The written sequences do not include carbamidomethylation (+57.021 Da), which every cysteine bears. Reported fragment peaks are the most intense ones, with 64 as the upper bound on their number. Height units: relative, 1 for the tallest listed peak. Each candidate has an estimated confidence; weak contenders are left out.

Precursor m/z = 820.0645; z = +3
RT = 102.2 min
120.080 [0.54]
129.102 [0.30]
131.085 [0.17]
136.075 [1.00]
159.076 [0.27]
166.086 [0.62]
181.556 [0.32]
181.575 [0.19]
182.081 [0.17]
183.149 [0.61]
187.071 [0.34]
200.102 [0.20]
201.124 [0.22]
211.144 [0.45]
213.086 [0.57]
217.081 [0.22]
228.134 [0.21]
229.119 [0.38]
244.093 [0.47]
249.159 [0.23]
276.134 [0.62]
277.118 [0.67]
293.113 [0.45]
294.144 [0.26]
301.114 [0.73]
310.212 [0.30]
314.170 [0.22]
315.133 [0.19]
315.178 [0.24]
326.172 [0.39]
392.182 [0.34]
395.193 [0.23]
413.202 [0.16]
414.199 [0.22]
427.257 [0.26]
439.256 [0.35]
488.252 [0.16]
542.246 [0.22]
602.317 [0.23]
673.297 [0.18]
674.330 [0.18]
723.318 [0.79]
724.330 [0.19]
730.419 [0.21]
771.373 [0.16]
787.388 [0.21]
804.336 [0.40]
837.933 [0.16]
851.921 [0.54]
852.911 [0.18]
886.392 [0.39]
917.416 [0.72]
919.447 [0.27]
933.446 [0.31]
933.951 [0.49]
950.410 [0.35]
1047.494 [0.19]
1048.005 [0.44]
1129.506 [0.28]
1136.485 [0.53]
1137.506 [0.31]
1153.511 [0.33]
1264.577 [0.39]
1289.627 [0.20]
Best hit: GDQINKDDSYKPIVEYIDAQF
ID confidence: confident
Matched intensity: 41% | Bonds covered: 12 of 20 | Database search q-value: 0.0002 | Species: Homo sapiens | Neutral mass: 2457.172 Da
Assignments:
120.080 [0.54] F immonium
129.102 [0.30] ?
131.085 [0.17] ?
136.075 [1.00] Y immonium
159.076 [0.27] ?
166.086 [0.62] y1
181.556 [0.32] ?
181.575 [0.19] ?
182.081 [0.17] ?
183.149 [0.61] ?
187.071 [0.34] ?
200.102 [0.20] ?
201.124 [0.22] ?
211.144 [0.45] ?
213.086 [0.57] ?
217.081 [0.22] ?
228.134 [0.21] ?
229.119 [0.38] ?
244.093 [0.47] ?
249.159 [0.23] ?
276.134 [0.62] y2-H2O
277.118 [0.67] y2-NH3
293.113 [0.45] ?
294.144 [0.26] y2
301.114 [0.73] b3
310.212 [0.30] internal-PIV
314.170 [0.22] ?
315.133 [0.19] ?
315.178 [0.24] ?
326.172 [0.39] ?
392.182 [0.34] internal-VEY
395.193 [0.23] ?
413.202 [0.16] ?
414.199 [0.22] b4
427.257 [0.26] ?
439.256 [0.35] internal-PIVE
488.252 [0.16] ?
542.246 [0.22] ?
602.317 [0.23] internal-PIVEY
673.297 [0.18] ?
674.330 [0.18] ?
723.318 [0.79] ?
724.330 [0.19] ?
730.419 [0.21] ?
771.373 [0.16] b7
787.388 [0.21] b14(2+)
804.336 [0.40] ?
837.933 [0.16] ?
851.921 [0.54] b15(2+)
852.911 [0.18] ?
886.392 [0.39] b8
917.416 [0.72] ?
919.447 [0.27] ?
933.446 [0.31] b16(2+)
933.951 [0.49] b16(2+) isotope
950.410 [0.35] ?
1047.494 [0.19] b18(2+)
1048.005 [0.44] ?
1129.506 [0.28] ?
1136.485 [0.53] b10
1137.506 [0.31] ?
1153.511 [0.33] ?
1264.577 [0.39] b11
1289.627 [0.20] ?

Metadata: Sample species: Homo sapiens. Enzyme: chymotrypsin. Fragmentation by HCD; spectra measured on Orbitrap Eclipse.